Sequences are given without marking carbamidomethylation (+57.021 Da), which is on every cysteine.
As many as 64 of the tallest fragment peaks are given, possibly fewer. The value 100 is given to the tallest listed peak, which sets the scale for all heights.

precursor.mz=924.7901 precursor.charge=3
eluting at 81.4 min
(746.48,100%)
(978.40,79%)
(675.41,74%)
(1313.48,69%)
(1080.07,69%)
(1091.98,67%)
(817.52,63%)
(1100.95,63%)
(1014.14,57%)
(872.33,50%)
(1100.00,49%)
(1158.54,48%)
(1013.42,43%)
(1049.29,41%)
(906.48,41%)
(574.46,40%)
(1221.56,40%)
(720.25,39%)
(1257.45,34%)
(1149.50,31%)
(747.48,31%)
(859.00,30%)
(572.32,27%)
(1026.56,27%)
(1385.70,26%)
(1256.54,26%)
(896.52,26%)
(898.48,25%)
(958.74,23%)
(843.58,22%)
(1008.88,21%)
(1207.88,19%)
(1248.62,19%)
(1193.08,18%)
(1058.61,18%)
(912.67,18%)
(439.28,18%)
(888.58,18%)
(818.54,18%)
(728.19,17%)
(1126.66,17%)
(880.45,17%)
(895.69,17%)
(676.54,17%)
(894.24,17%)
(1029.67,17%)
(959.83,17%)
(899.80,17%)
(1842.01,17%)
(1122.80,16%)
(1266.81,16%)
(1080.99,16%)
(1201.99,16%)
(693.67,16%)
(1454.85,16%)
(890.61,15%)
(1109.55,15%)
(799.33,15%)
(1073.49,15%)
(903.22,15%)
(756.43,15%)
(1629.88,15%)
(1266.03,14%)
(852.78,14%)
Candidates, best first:
  EEVVDPEDIDMLQ[+0.9840]DLVLAATNEALK at M+1 | fairly confident, 90%
Elemental formula: C119H195N27O46S
Theoretical neutral mass: 2770.3470 Da
Share of listed intensity explained: 55%
From protein: Nucleoid-associated protein YaaK (yaaK, P24281)
Protein positions: 60-84
Residues whose order the peaks leave open: P6-I9, D10-L12, Q13-D14, V16-L17, N21-E22, A23-L24
Explained peaks: 439.28: b(4)-H2O, 572.32: b(5), 574.46: y(5), 675.41: y(6), 676.54: y(6) isotope, 693.67: b(12)++, 746.48: y(7), 747.48: y(7) isotope, 817.52: y(8), 818.54: y(8) isotope, 872.33: b(15)++, 912.67: b(16)-H2O++ or y(9)-H2O, 978.40: b(17)++, 1013.42: b(18)++, 1026.56: b(9), 1029.67: y(10), 1049.29: b(19)++, 1100.00: b(20)++, 1100.95: y(20)++, 1158.54: y(21)++, 1207.88: y(22)++, 1221.56: b(22)++, 1257.45: y(23)++, 1313.48: b(24)++, 1385.70: b(12), 1629.88: b(14), 1842.01: y(17)-NH3 or b(16)

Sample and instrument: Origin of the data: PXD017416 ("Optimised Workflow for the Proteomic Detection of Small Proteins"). The sample is from Bacillus subtilis subsp. subtilis str. 168. The sample: strain: 168 trp+; material: cells (intracellular proteins); extract: Lys-C digest; method: LTQ Orbitrap Elite, CID. These are CID spectra. Expect fragment mass errors of up to 0.5 m/z.